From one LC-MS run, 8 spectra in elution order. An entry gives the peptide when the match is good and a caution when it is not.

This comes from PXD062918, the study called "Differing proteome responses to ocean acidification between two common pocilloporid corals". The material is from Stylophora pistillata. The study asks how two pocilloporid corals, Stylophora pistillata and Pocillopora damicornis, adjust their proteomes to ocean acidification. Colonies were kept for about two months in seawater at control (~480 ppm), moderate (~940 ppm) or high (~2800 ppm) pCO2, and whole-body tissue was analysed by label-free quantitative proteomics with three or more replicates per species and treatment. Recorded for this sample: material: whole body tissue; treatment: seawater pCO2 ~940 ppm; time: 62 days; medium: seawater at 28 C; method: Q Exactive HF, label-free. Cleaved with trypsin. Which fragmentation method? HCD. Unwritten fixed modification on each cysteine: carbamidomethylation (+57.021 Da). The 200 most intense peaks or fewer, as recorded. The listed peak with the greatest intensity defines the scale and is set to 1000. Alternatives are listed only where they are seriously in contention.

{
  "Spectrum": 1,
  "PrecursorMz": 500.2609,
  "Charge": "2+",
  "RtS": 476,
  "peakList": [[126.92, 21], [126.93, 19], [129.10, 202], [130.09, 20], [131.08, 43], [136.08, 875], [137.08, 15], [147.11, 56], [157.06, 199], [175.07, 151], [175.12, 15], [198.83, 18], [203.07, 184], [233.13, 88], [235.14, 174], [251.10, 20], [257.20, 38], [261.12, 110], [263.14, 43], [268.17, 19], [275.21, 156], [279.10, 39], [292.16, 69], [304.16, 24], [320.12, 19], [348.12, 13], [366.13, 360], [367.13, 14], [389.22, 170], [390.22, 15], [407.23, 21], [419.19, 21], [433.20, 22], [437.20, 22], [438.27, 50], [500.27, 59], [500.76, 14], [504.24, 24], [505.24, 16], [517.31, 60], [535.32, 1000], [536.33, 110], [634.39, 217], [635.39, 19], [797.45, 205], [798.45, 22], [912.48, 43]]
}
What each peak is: 147.11 y1 | 275.21 y2 | 438.27 y3 | 535.32 y4 | 268.17 y4++ | 634.39 y5 | 797.45 y6 | 912.48 y7 | 203.07 b2 | 366.13 b3 | 129.10 y1-H2O | 130.09 y1-NH3 | 257.20 y2-H2O | 517.31 y4-H2O | 348.12 b3-H2O | 175.07 a2 | 233.13 int(PY-CO) | 235.14 int(YV-CO) | 251.10 int(DY-CO) | 261.12 int(PY) | 263.14 int(YV) | 279.10 int(DY) | 292.16 int(YK) | 389.22 int(PYK) | 136.08 imm(Y) | 137.08 imm(Y) iso1 | 367.13 b3 iso1 | 390.22 int(PYK) iso1 | 536.33 y4 iso1 | 635.39 y5 iso1 | 798.45 y6 iso1
Best match: SDYVPYKK (confident, 98%)
PTMs: none
Precursor neutral mass: 998.507 Da
Order not shown by the fragments: none

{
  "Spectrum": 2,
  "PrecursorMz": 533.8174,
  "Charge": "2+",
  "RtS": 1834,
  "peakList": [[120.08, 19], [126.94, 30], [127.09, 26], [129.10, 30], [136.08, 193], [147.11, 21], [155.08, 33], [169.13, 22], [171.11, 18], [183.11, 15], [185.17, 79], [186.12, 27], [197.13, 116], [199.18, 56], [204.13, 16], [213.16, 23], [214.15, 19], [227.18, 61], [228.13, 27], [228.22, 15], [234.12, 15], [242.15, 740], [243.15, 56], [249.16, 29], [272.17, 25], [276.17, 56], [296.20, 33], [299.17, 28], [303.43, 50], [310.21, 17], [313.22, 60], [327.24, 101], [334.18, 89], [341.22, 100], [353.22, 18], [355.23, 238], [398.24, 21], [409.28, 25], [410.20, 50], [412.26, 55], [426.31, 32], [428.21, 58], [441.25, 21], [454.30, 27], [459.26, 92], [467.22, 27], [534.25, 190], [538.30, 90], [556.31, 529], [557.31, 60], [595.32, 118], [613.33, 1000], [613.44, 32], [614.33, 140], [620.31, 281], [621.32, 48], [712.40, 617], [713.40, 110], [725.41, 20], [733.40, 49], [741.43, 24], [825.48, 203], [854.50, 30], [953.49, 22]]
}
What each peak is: 147.11 y1 | 204.13 y2 | 459.26 y5 | 556.31 y6 | 613.33 y7 | 712.40 y8 | 825.48 y9 | 242.15 b3 | 355.23 b4 | 454.30 b5 | 129.10 y1-H2O | 186.12 y2-H2O | 441.25 y5-H2O | 538.30 y6-H2O | 595.32 y7-H2O | 214.15 a3 | 327.24 a4 | 426.31 a5 | 127.09 int(GP-CO) | 155.08 int(GP) | 185.17 int(LV-CO) | 199.18 int(LL-CO) | 213.16 int(LV) | 227.18 int(LL) | 410.20 int(PPGTG) | 243.15 b3 iso1 | 614.33 y7 iso1 | 713.40 y8 iso1
Best match: GALLVGPPGTGK (confident, 98%)
PTMs: none
Precursor neutral mass: 1065.620 Da
Order not shown by the fragments: G1-L3, P8-T10
Probably mixed in: LGYIPNYAR/2 at m/z 533.79, with 171.11 b2 | 334.18 b3 | 620.31 y5 | 733.40 y6 | 953.49 y8

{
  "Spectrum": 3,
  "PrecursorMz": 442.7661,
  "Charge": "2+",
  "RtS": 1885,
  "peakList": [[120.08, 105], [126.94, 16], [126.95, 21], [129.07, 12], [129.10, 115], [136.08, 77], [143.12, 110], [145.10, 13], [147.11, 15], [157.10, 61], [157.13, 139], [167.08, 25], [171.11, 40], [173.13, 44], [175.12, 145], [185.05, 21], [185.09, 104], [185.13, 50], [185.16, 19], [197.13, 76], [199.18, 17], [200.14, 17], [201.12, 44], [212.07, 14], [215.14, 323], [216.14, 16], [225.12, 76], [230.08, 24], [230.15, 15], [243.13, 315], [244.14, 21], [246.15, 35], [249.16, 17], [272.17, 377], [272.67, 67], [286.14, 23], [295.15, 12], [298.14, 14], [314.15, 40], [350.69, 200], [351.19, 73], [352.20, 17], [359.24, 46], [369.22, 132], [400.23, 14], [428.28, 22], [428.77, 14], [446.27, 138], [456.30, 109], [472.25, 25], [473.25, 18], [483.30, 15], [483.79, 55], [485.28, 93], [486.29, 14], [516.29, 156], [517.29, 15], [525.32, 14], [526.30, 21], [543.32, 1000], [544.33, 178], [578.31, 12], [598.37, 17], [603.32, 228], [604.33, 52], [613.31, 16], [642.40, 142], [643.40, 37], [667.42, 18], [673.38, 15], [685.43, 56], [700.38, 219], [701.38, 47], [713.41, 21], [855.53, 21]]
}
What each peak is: 175.12 y1 | 246.15 y2 | 359.24 y3 | 446.27 y4 | 543.32 y5 | 272.17 y5++ | 642.40 y6 | 243.13 b2 | 525.32 y5-H2O | 225.12 b2-H2O | 215.14 a2 | 157.10 int(PS-CO) | 157.13 int(LA-CO) | 167.08 int(PS-H2O) | 173.13 int(SL-CO) | 185.09 int(PS) | 185.13 int(LA) | 197.13 int(VP) | 201.12 int(SL) | 216.14 a2 iso1 | 244.14 b2 iso1 | 272.67 y5++ iso1 | 544.33 y5 iso1 | 643.40 y6 iso1
Best match: ELVPSLAR (fairly confident, 95%)
PTMs: none
Precursor neutral mass: 883.518 Da
Order not shown by the fragments: E1-L2

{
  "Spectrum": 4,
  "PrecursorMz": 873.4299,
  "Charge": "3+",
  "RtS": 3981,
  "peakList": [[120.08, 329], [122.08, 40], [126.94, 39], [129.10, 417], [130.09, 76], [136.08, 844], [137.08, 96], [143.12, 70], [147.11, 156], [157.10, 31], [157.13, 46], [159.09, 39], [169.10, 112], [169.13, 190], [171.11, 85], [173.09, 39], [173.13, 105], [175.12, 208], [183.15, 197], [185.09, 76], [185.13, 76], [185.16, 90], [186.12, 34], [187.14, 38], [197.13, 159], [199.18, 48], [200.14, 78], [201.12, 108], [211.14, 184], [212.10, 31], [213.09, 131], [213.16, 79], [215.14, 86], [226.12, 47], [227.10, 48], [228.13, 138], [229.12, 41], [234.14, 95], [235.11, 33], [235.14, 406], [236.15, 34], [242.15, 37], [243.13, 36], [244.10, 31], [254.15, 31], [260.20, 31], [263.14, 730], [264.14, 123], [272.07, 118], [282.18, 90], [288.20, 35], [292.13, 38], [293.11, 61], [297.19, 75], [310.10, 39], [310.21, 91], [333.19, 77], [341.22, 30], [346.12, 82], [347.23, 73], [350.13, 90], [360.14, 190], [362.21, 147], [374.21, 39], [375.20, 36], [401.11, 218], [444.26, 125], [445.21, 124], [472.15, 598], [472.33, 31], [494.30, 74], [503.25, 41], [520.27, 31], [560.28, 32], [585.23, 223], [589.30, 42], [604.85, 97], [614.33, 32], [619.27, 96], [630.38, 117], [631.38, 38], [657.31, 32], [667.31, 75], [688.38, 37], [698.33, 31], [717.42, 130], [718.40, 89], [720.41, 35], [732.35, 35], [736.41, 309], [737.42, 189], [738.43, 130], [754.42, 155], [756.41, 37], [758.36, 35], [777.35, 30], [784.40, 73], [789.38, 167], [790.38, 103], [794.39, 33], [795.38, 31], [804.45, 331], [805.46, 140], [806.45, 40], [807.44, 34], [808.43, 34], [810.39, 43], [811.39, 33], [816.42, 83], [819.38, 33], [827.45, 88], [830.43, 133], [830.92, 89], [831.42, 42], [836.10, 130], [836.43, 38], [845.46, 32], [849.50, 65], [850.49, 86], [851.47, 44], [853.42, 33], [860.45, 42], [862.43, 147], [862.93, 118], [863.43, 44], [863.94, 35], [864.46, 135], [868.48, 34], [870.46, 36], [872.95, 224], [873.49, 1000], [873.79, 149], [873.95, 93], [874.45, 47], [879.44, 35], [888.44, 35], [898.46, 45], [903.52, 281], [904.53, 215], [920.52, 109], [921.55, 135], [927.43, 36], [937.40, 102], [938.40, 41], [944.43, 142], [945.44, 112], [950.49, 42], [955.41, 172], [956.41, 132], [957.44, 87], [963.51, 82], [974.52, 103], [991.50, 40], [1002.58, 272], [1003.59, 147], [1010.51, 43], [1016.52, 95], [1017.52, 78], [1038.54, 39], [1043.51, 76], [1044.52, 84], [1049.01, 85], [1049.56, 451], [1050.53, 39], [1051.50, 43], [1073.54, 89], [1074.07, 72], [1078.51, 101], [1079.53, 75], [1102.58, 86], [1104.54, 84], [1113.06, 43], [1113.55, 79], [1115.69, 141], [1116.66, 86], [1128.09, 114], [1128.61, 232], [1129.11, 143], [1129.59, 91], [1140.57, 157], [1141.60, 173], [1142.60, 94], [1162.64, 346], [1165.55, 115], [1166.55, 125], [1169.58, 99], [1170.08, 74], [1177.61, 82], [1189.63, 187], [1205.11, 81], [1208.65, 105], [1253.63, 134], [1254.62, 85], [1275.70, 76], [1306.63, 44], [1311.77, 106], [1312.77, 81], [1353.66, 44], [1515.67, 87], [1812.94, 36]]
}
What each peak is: no ion series assigned
Best match: unknown
Precursor neutral mass: 2617.268 Da

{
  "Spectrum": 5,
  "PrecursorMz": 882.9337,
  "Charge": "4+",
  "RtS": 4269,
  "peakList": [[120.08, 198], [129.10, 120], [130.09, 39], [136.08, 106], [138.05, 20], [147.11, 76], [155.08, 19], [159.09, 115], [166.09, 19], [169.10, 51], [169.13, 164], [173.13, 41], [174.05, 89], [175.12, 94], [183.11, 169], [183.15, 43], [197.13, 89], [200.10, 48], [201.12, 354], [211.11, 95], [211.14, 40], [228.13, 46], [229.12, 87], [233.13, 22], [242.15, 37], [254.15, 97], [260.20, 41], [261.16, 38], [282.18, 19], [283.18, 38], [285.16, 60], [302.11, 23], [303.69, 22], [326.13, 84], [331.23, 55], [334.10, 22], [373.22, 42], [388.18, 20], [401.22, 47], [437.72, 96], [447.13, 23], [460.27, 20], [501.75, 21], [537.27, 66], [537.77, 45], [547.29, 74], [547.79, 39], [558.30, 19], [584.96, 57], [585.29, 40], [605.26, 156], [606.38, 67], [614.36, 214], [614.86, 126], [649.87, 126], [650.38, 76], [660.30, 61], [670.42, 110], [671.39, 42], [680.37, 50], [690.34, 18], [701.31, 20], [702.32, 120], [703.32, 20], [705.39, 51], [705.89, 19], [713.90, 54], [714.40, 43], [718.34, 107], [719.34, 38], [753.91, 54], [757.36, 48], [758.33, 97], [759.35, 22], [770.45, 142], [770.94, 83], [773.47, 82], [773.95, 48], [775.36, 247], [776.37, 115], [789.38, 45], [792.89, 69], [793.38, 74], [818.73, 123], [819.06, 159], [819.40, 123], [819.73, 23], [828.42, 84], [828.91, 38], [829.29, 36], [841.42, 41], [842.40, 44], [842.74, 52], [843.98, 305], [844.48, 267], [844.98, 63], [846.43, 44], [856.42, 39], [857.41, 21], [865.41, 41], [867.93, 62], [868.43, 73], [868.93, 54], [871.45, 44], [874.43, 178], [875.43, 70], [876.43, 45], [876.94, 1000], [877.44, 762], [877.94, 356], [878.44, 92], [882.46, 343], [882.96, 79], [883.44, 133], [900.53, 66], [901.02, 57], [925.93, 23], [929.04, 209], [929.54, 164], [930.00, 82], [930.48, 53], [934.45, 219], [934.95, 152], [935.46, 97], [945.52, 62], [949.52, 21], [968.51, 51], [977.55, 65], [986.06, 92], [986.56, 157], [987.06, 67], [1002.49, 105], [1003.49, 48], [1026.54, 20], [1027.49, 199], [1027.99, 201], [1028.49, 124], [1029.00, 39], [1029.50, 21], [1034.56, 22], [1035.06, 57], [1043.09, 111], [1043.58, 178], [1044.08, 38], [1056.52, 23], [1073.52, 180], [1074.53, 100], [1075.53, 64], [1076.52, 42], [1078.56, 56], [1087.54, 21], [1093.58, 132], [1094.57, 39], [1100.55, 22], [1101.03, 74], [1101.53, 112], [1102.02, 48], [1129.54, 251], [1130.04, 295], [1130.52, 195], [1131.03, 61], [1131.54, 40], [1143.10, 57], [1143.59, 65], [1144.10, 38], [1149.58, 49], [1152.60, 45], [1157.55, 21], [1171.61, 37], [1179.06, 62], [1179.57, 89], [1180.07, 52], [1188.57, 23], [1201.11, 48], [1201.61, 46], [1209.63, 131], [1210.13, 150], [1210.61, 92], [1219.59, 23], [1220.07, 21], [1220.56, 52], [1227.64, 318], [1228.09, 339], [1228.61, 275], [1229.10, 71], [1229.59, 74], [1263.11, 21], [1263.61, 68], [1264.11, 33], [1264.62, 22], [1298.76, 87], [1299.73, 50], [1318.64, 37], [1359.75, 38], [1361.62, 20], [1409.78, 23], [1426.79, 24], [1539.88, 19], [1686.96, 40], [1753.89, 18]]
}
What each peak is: no ion series assigned
Best match: no peptide assigned
Precursor neutral mass: 3527.706 Da

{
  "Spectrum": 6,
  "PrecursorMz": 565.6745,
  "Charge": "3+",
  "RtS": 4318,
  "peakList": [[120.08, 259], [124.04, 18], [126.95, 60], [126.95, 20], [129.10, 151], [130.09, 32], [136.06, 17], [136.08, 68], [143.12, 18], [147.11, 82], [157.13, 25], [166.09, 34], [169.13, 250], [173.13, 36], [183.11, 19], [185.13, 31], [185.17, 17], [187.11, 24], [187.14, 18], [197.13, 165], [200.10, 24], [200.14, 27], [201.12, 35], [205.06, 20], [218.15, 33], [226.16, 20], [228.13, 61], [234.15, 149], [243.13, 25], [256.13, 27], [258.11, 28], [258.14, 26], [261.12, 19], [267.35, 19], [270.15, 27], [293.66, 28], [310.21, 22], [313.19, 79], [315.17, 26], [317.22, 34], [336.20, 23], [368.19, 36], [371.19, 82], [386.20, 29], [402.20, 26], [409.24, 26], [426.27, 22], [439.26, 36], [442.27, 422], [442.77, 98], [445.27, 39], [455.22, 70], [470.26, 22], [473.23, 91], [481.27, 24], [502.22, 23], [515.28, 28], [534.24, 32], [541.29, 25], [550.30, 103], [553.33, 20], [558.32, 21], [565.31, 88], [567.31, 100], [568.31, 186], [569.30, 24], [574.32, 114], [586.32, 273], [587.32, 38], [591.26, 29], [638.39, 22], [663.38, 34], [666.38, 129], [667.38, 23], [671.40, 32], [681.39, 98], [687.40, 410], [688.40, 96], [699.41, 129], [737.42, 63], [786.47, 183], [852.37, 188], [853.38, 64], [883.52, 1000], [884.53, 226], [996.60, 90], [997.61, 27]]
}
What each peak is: no ion series assigned
Best match: no reliable match
Precursor neutral mass: 1694.002 Da

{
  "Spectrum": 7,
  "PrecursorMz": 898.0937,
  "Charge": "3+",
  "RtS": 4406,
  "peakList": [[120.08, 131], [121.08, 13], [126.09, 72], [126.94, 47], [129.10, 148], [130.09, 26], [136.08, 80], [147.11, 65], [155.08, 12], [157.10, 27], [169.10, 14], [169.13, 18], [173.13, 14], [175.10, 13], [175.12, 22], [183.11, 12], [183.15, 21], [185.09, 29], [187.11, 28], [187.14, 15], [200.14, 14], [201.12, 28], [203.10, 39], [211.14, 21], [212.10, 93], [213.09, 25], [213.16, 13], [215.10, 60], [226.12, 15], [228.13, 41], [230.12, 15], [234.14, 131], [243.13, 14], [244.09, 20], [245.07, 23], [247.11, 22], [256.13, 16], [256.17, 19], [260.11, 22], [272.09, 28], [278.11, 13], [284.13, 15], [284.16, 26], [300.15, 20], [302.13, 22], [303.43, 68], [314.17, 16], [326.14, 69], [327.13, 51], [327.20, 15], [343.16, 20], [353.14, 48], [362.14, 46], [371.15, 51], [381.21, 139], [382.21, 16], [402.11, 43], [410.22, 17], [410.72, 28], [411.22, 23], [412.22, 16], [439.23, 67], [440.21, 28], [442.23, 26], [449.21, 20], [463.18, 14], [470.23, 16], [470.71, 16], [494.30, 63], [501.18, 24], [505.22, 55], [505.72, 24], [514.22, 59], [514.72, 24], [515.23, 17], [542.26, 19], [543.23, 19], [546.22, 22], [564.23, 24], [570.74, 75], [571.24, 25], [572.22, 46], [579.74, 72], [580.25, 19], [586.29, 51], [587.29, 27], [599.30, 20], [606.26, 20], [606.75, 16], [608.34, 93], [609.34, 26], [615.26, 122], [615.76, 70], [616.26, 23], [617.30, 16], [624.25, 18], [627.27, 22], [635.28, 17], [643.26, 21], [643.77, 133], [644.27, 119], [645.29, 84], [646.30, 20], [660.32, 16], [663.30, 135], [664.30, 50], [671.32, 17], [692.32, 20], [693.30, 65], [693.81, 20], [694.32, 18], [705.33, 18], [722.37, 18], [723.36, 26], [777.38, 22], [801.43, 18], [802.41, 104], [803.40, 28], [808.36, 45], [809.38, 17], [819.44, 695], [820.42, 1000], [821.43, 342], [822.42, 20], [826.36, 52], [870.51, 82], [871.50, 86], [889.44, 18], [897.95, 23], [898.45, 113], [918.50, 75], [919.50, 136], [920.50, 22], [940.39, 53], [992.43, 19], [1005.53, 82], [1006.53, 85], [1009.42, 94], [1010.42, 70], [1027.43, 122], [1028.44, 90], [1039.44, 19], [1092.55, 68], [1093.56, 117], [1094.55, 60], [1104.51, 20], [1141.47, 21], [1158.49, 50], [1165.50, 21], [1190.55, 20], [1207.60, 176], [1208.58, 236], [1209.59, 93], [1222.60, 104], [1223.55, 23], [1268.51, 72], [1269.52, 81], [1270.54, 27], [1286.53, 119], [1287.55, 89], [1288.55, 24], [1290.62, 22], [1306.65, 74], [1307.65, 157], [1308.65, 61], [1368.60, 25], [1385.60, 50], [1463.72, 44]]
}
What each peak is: no ion series assigned
Best match: no confident match
Precursor neutral mass: 2691.259 Da
Several fragments fit a peptide of similar m/z: TTVM(+15.99)DVYNSMAGVVDSSVPNNLFSK/3 at m/z 897.76, with 147.11 y1 | 203.10 b2 | 234.14 y2 | 381.21 y3 | 449.21 b4 | 494.30 y4 | 564.23 b5 | 608.34 y5 | 663.30 b6 | 819.44 y7 | 826.36 b7 | 1005.53 y9 | 1027.43 b9 | 1158.49 b10 | 1207.60 y11

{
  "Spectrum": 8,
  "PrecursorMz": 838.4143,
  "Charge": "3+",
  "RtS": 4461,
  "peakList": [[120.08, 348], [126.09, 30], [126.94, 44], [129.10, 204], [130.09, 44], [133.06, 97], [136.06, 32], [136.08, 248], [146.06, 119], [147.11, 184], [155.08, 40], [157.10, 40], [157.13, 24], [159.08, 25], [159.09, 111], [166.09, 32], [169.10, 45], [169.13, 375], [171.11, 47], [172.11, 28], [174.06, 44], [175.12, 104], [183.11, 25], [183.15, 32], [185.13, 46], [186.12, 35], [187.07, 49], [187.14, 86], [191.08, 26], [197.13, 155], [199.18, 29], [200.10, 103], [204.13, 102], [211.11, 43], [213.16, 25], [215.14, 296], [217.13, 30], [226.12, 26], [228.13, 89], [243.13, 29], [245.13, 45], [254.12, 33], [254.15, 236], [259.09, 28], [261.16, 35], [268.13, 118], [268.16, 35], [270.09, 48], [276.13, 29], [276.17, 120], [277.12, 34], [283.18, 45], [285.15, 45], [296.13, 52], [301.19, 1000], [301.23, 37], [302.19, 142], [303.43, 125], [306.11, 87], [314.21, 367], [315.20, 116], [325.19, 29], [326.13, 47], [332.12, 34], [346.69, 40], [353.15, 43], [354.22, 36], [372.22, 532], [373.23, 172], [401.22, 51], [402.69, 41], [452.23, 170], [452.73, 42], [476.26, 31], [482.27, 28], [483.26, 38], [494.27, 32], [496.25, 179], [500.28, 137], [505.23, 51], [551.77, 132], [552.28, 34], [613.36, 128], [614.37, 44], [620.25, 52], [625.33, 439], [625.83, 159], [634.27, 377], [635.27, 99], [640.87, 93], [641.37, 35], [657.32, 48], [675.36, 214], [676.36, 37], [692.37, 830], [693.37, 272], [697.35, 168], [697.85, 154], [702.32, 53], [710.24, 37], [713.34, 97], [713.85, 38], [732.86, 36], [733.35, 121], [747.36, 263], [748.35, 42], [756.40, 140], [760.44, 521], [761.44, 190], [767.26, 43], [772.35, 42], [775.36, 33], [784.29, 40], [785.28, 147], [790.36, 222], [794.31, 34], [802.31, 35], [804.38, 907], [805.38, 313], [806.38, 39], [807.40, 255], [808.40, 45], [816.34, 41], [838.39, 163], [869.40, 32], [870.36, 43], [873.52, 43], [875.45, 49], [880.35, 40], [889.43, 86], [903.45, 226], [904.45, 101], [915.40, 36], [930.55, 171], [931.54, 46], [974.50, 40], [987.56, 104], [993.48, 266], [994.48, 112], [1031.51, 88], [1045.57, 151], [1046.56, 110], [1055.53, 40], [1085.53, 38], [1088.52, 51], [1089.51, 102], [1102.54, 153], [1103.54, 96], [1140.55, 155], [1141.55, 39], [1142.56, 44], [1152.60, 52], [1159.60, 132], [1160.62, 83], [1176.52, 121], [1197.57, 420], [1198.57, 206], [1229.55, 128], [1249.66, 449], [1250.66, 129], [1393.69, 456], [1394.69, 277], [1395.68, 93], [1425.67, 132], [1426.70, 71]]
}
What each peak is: no ion series assigned
Best match: none found
Precursor neutral mass: 2512.221 Da